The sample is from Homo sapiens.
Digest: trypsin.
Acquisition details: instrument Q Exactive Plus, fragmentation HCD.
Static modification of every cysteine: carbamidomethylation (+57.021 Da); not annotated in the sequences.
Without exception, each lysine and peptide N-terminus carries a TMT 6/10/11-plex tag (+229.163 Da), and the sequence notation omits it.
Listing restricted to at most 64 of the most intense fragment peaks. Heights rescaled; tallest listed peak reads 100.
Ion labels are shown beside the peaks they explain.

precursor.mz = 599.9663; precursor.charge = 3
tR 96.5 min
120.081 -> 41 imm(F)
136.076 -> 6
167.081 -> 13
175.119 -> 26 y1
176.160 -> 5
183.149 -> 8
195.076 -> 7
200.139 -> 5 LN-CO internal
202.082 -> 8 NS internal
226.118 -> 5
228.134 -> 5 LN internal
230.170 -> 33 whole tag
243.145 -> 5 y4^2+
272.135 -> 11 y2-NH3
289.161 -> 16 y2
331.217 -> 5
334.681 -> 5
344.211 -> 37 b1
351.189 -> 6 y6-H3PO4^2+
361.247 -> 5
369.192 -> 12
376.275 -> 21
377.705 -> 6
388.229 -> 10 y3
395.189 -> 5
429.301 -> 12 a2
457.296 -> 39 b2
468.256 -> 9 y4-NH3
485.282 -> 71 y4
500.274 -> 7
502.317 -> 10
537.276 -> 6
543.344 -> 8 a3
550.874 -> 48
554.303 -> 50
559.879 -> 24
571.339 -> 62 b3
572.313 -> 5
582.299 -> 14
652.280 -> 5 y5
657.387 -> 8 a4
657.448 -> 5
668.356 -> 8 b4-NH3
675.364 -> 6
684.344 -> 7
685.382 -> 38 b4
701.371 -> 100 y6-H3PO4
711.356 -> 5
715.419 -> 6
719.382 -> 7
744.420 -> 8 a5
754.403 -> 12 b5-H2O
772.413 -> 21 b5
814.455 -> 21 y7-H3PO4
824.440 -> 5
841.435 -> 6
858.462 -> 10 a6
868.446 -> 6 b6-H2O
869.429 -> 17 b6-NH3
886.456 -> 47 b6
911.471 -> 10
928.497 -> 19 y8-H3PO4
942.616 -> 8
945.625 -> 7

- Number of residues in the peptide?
  Number of residues: 13.

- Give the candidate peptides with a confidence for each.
  NLNNSNLFS[Phospho]PVNR (confident)

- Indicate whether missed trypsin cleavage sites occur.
  No missed sites.

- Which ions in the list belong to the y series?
  y1, y2, y3, y4 and y5.

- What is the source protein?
  Nuclear pore complex protein Nup98-Nup96 (NUP98, P52948), residues 604 to 616.